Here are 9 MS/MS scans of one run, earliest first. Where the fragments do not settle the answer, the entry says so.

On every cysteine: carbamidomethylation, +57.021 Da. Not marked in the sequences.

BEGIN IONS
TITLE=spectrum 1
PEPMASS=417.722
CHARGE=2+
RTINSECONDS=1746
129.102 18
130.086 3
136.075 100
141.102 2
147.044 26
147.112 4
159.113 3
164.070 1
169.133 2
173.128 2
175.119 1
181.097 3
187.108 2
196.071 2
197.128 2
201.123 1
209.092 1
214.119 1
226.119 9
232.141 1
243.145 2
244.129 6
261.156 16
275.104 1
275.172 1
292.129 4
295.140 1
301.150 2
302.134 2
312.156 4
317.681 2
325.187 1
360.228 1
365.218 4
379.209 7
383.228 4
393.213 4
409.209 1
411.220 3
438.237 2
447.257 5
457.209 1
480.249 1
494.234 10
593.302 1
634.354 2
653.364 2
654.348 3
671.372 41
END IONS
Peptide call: YQ[Ammonia-loss]ISVNK (40%)
What each peak is: 136.08: imm(Y); 671.37: y6; 129.10: y1-H2O; 261.16: y2; 244.13: y2-NH3; 447.26: y4; 147.11: y1; 312.16: internal Q[Ammonia-loss]IS; 654.35: y6-NH3; 159.11: internal SV-CO; 130.09: y1-NH3; 173.13: internal IS-CO; 653.36: y6-H2O; 243.15: y2-H2O; 187.11: internal SV; 301.15: internal SVN; 360.23: y3; 457.21: b4-H2O; 201.12: internal IS; 275.10: b2; 214.12: internal VN; 409.21: p-NH3(2+)

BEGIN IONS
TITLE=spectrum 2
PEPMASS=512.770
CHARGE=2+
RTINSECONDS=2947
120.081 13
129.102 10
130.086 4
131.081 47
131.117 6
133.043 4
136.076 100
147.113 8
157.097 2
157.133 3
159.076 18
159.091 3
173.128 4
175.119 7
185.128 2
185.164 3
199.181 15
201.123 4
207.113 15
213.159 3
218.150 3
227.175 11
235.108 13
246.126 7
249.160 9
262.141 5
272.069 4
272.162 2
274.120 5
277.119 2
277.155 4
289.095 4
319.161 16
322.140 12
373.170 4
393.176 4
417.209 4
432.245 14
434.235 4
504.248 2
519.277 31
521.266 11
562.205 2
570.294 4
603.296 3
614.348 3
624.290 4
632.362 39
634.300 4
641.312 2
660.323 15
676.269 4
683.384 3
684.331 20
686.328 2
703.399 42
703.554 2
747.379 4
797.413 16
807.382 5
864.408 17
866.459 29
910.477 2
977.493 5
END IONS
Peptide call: SAYALSLGDK (99%)
Cleavages seen: 8 of 9 | Specificity: one end was not made by the enzyme
What each peak is: 136.08: imm(Y); 131.08: a2; 703.40: y7; 632.36: y6; 519.28: y5; 866.46: y8; 159.08: b2; 319.16: y3; 207.11: internal AY-CO; 432.25: y4; 235.11: internal AY; 322.14: b3; 129.10: y1-H2O; 147.11: y1; 262.14: y2; 130.09: y1-NH3; 201.12: internal LS; 173.13: internal LS-CO; 373.17: internal SLGD; 393.18: b4; 157.13: internal AL-CO; 614.35: y6-H2O; 272.16: internal ALS; 185.13: internal AL

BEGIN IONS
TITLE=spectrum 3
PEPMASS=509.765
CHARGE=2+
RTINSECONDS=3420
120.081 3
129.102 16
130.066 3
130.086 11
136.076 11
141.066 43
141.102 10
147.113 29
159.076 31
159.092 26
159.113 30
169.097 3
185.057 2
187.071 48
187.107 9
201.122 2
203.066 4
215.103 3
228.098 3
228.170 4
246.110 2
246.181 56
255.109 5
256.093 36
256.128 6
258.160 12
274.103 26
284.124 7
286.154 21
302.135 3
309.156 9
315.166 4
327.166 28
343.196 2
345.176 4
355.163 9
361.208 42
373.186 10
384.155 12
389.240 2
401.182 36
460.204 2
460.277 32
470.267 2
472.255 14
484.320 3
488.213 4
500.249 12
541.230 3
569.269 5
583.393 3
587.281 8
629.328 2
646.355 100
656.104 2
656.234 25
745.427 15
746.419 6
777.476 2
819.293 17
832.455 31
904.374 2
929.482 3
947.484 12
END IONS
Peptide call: ADSVWVDVK (99%)
Cleavages seen: 8 of 8 | Specificity: one end was not made by the enzyme
What each peak is: 646.36: y5; 246.18: y2; 187.07: b2; 361.21: y3; 256.09: b3-H2O; 401.18: internal WVD; 460.28: y4; 832.46: y7; 159.08: a2; 159.11: internal SV-CO; 147.11: y1; 159.09: imm(W); 274.10: b3; 286.15: internal VW; 129.10: y1-H2O; 745.43: y6; 472.26: internal SVWV; 500.25: internal VWVD; 258.16: internal VW-CO; 947.48: y8; 130.09: y1-NH3; 373.19: internal SVW; 187.11: internal SV; 355.16: b4-H2O; 284.12: internal DSV-H2O; 315.17: y5-NH3(2+); 228.17: y2-H2O; 203.07: internal DS; 488.21: internal DSVW; 169.10: internal SV-H2O; 302.14: internal DSV; 215.10: internal VD; 185.06: internal DS-H2O; 343.20: y3-H2O; 629.33: y5-NH3; 246.11: a3

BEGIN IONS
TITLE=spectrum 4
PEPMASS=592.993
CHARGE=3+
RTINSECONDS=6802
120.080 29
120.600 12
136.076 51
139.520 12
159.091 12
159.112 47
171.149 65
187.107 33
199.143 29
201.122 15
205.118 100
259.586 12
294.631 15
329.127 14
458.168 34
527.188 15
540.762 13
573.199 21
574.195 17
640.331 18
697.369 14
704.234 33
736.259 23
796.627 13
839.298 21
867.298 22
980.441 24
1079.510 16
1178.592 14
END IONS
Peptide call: VVSVLTVVHQDWLN[Ammonia-loss]GK (20%); or VVSVLTVVHQ[Ammonia-loss]DWLNGK (15%)
The peaks do not settle the modification site.
What each peak is (best match): 171.15: a2; 187.11: y2-NH3; 199.14: b2; 980.44: y8; 640.33: y11(2+); 1079.51: y9; 1178.59: y10; 159.09: imm(W)

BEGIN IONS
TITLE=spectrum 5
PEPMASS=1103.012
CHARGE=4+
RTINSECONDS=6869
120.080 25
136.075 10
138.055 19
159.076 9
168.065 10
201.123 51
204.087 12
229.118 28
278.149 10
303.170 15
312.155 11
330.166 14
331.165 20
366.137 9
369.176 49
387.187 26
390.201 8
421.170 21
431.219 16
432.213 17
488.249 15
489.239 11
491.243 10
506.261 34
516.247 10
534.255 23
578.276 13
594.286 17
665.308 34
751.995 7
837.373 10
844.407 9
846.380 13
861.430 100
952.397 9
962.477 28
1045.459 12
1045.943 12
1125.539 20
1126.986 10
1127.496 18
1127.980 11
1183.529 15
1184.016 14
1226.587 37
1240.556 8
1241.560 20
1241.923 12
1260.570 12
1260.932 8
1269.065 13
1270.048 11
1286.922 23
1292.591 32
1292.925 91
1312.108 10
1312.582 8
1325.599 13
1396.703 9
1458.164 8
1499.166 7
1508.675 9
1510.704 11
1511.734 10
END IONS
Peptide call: DLTGFPGPLNDQDNEDCINRHNVYIN[Deamidated]GITYTPVSSTNEK (70%)
What each peak is: 861.43: y8; 1292.93: y34(3+) isotope; 201.12: a2; 369.18: b4-H2O; 1226.59: y11; 665.31: y6; 506.26: a5; 1292.59: y34(3+); 229.12: b2; 962.48: y9; 387.19: b4; 120.08: imm(F); 534.26: b5; 1125.54: y10; 1127.50: b20-H2O(2+); 594.29: internal PGPLND; 431.22: y8(2+); 1183.53: b31(3+); 330.17: b3; 578.28: y5; 1127.98: b20-NH3(2+); 312.16: b3-H2O; 516.25: b5-H2O; 491.24: y4; 136.08: imm(Y); 1511.73: y14; 1396.70: y13; 159.08: internal TG; 844.41: y8-NH3; 390.20: y3

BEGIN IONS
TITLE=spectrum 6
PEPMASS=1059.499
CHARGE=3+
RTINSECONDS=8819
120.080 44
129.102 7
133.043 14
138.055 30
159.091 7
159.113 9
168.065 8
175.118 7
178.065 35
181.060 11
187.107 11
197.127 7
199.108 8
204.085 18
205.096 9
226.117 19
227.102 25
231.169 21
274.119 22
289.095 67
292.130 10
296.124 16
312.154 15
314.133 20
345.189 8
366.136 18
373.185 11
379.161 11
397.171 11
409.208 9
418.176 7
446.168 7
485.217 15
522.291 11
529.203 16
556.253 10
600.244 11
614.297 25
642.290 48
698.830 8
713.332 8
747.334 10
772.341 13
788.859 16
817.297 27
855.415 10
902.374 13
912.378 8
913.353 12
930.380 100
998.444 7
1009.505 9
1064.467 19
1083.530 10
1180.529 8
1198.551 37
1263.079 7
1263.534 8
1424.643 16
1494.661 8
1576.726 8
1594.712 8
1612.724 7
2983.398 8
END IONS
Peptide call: CQPVDCGIPESIENGKVEDPESTLFGSVI (90%)
Cleavages seen: 8 of 28 | Specificity: one end was not made by the enzyme
What each peak is: 930.38: b8; 289.10: b2; 642.29: internal PVDCGI; 120.08: imm(F); 817.30: b7; 274.12: internal FGS-H2O; 231.17: y2; 314.13: internal PES; 1064.47: b19(2+); 529.20: internal PVDCG; 296.12: internal PES-H2O; 485.22: b4; 312.15: internal PVD; 133.04: a1; 913.35: b8-NH3; 522.29: y5; 600.24: b5; 292.13: internal FGS; 998.44: b18-NH3(2+); 446.17: internal DCGI

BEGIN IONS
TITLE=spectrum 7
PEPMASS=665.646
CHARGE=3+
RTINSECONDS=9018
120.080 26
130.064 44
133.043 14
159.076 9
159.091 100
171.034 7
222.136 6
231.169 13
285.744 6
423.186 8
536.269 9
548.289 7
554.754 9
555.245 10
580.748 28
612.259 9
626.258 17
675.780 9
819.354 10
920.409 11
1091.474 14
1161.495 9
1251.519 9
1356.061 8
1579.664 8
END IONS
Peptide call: IFNHCFTGNCVIDWLV (90%)
Cleavages seen: 6 of 15 | Specificity: one end was not made by the enzyme
What each peak is: 159.09: imm(W); 120.08: imm(F); 626.26: b10(2+); 133.04: imm(C(cam)); 1091.47: b9; 231.17: y2; 920.41: b7; 819.35: b6; 675.78: b11(2+); 1251.52: b10; 159.08: internal TG

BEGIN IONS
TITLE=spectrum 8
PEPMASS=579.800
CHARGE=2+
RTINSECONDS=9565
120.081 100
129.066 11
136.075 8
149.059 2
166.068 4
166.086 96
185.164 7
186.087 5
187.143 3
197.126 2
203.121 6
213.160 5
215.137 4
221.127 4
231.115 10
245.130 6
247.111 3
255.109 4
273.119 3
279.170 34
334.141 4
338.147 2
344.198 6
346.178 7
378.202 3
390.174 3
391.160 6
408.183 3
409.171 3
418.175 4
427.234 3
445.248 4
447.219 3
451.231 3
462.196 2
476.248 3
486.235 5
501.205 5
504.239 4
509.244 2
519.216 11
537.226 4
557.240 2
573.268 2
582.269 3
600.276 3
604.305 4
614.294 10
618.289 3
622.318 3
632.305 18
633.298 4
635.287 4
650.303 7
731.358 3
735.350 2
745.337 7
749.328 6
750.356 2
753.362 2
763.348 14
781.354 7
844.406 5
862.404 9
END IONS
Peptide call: GAGSYTIMVLF (99%)
Cleavages seen: 7 of 10 | Specificity: one end was not made by the enzyme
What each peak is: 120.08: imm(F); 166.09: y1; 279.17: y2; 632.31: b7-H2O; 763.35: b8-H2O; 129.07: b2; 519.22: b6-H2O; 231.12: internal MV; 136.08: imm(Y); 185.16: internal VL-CO; 781.35: b8; 346.18: internal TIM; 245.13: internal IM; 203.12: internal MV-CO; 344.20: internal IMV; 213.16: internal VL; 186.09: b3; 537.23: b6; 445.25: internal TIMV; 215.14: internal TI; 255.11: b4-H2O; 418.18: b5-H2O; 273.12: b4; 378.20: internal YTI; 409.17: internal GSYT; 187.14: internal TI-CO; 753.36: a8; 509.24: internal YTIM; 197.13: internal TI-H2O

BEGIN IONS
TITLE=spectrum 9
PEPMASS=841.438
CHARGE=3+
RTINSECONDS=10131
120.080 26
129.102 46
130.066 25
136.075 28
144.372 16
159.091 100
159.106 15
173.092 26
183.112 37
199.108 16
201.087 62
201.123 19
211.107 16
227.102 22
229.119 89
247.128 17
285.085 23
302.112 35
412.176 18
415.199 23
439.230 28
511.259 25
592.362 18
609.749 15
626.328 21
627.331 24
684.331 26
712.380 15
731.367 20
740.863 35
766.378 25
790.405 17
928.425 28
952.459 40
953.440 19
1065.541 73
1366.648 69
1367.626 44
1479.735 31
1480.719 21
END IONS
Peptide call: KYFPETWIWDLVVVNSAGVAEV (90%)
Cleavages seen: 7 of 21 | Specificity: one end was not made by the enzyme
What each peak is: 159.09: imm(W); 229.12: y2-H2O; 1065.54: b8; 1366.65: b10; 201.09: internal AE; 952.46: b7; 302.11: internal WD; 1479.74: b11; 136.08: imm(Y); 439.23: b3; 120.08: imm(F); 173.09: internal AE-CO; 766.38: b6; 415.20: internal IWD; 227.10: internal PE; 731.37: b11-H2O(2+); 247.13: y2; 199.11: internal PE-CO

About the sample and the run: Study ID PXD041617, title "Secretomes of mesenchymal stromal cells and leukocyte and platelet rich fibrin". The sample was sourced from Homo sapiens. Experimental condition: material: L-PRF conditioned medium; extract: conditioned medium, 3 kDa ultrafiltration. Digestion enzyme: trypsin. Spectra were acquired by HCD fragmentation; the instrument was LTQ Orbitrap Elite.